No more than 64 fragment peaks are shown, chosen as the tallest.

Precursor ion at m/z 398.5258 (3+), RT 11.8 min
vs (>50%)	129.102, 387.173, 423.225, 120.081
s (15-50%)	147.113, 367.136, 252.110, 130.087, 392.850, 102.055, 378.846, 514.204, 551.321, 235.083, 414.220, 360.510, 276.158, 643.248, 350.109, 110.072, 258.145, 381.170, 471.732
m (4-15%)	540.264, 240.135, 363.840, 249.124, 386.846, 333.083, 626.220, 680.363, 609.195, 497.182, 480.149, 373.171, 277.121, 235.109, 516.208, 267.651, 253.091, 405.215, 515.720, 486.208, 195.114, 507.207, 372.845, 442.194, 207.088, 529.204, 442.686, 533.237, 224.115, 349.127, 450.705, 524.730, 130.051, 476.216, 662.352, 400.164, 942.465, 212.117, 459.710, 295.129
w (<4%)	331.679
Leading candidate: NHDFEKFEK
Certainty: almost certain
Alternatives: none in contention
Mods: none; Elemental formula: C54H76N14O17; Protein: Small ribosomal subunit protein uS8 (rps8, Q6LXD8); Location: 83-91; Taxon: Methanococcus maripaludis; Order taken from the database: none
Peaks accounted for: immonium E at 102.055 | immonium H at 110.072 | immonium F at 120.081 | y1-H2O at 129.102 | y1-NH3 at 130.087 | y1 at 147.113 | y3^2 at 212.117 | a2 at 224.115 | b2-NH3 at 235.083 | internal-FE-CO at 249.124 | b2 at 252.110 | y2-H2O at 258.145 | y4-NH3^2 at 267.651 | y2 at 276.158 | internal-FE at 277.121 | y5-H2O^2 at 331.679 | b3-H2O at 349.127 | b3-NH3 at 350.109 | y8^3 at 360.510 | b3 at 367.136 | p-NH3^3 at 392.850 | internal-HDF at 400.164 | y3-H2O at 405.215 | y6^2 at 414.220 | y3 at 423.225 | b7-H2O^2 at 450.705 | b7^2 at 459.710 | y7^2 at 471.732 | a4 at 486.208 | b4-NH3 at 497.182 | b4 at 514.204 | b8-NH3^2 at 515.720 | internal-HDFE at 529.204 | y8^2 at 540.264 | y4 at 551.321 | b5-NH3 at 626.220 | b5 at 643.248 | y5-H2O at 662.352 | y5 at 680.363 | y7 at 942.465

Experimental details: Species listed for the study: Nitratidesulfovibrio vulgaris str. Hildenborough and Methanococcus maripaludis S2. Experimental condition: treatment: monoculture; material: whole cells; medium: CCMA medium, anaerobic, 37 °C; time: stationary phase. Protein digestion was performed with trypsin. Spectra were acquired by HCD fragmentation; the instrument was Orbitrap Exploris 480.